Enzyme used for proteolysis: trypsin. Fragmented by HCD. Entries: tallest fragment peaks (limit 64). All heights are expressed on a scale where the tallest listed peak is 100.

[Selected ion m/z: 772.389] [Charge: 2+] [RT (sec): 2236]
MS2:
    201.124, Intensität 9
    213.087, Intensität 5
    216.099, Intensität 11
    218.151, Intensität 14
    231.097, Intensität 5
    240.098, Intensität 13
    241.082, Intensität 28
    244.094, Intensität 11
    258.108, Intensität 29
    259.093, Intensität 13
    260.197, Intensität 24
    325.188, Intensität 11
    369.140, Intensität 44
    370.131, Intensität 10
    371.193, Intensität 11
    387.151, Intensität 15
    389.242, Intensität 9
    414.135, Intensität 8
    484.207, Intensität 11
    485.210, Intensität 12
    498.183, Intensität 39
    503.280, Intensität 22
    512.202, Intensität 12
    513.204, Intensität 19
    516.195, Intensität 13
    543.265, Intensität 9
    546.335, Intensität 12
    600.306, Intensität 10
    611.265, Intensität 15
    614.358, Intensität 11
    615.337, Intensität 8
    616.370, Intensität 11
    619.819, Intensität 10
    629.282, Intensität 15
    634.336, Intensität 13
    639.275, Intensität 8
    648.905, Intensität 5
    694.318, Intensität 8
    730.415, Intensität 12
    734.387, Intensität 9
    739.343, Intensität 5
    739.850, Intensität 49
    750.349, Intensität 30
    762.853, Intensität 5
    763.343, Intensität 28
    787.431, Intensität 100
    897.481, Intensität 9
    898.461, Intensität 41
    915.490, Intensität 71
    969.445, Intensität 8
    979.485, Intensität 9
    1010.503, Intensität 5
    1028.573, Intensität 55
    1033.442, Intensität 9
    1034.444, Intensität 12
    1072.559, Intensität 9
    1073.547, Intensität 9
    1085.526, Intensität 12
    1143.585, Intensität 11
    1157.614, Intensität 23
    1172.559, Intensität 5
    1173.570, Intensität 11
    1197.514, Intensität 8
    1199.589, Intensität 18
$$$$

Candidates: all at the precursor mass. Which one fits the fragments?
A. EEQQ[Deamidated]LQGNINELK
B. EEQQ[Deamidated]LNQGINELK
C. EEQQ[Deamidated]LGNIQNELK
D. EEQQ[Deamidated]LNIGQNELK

A, peptide EEQQ[Deamidated]LQGNINELK. b and y ions matched in the spectrum: 13 for A, 11 for B, 10 for C and 10 for D.

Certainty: 0.99
Marked peaks:
- y2+, 260.20
- y3+, 389.24
- y4+, 503.28
- y5+, 616.37
- y6+, 730.42
- y7+, 787.43
- y8+, 915.49
- y9+, 1028.57
- y10+, 1157.61
- b2+, 259.09
- b3+, 387.15
- b4+, 516.20
- b5+, 629.28
- y8-H2O+, 897.48
- y8-NH3+, 898.46
- y11-H2O++, 634.34
- b2-H2O+, 241.08
- b3-H2O+, 369.14
- b4-H2O+, 498.18
- b5-H2O+, 611.27
- a2+, 231.10
- int NE-CO, 216.10
- int EQ-H2O, 240.10
- int NE, 244.09
- int EQ, 258.11
- int QQ[Deamidated]L, 371.19